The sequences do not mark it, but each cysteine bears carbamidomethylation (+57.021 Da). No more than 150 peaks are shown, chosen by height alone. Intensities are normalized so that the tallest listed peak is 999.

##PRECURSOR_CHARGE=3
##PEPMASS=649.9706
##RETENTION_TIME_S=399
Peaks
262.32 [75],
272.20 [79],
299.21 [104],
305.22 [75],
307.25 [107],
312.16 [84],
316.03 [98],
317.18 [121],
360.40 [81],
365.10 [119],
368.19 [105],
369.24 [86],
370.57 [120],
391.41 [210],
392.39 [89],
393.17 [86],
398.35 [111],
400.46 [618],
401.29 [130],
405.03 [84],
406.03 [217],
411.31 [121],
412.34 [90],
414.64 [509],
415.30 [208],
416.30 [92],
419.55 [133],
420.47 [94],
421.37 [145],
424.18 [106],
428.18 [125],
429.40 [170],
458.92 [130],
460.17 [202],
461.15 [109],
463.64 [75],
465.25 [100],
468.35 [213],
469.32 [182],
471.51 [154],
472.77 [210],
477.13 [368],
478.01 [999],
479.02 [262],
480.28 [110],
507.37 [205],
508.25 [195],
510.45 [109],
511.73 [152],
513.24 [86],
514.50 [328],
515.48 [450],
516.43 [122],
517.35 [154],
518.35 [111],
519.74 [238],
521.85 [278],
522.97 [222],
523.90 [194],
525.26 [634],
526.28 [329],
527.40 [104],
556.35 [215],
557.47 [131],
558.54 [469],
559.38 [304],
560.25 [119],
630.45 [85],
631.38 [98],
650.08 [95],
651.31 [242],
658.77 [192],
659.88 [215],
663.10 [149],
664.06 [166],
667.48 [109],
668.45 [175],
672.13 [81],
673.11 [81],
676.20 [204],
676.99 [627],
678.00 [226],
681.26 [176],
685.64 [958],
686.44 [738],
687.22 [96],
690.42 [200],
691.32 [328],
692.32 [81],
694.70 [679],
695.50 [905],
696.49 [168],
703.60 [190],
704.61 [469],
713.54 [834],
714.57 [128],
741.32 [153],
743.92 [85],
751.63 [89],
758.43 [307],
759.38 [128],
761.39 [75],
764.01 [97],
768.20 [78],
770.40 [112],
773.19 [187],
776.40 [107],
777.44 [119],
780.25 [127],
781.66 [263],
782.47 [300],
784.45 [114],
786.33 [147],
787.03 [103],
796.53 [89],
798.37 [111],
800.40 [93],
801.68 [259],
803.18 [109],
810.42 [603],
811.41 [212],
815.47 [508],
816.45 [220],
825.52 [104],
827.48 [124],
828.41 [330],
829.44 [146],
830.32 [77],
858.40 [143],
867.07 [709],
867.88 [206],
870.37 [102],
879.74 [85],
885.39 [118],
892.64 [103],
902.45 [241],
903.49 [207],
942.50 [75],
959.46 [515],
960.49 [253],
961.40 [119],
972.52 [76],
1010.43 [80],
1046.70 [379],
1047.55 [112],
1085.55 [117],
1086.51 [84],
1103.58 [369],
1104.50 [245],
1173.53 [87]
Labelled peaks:
| m/z | ion |
|---|---|
| 272.20 | y5(2+) |
| 630.45 | y6 |
| 758.43 | y7 |
| 815.47 | y8 |
| 959.46 | y10 |
| 480.28 | y10(2+) |
| 1103.58 | y12 |
| 414.64 | y13(3+) |
| 713.54 | y15(2+) |
| 810.42 | y17(2+) |
| 867.07 | y18(2+) |
| 659.88 | b14(2+) |
| 703.60 | b15(2+) |
| 942.50 | y10-17 |
| 690.42 | b7-18 |
| 827.48 | b8-18 |
| 828.41 | b8-17 |
| 972.52 | b10-17 |
| 902.45 | y9 or b9 |
| 759.38 | y7+i |
| 816.45 | y8+i |
| 829.44 | b8-17+i |
| 960.49 | y10+i |
| 1104.50 | y12+i |
Leading candidate: QSLGHGQHGSGSGQSPSPSR [98%]
Precursor mass error: -2.2 ppm
Intensity explained: 22%
Bonds covered: 10 of 19
Source protein: Hornerin (HRNR, Q86YZ3)
Protein's organism: Homo sapiens
Observed mass: 1946.890 Da

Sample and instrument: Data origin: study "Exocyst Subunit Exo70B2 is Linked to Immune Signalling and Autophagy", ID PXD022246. Sample: Arabidopsis thaliana. Proteins were proteolysed with trypsin. For these measurements the instrument was Q Exactive Plus and fragmentation was done by CID. Fragment m/z values are accurate only to about 0.5.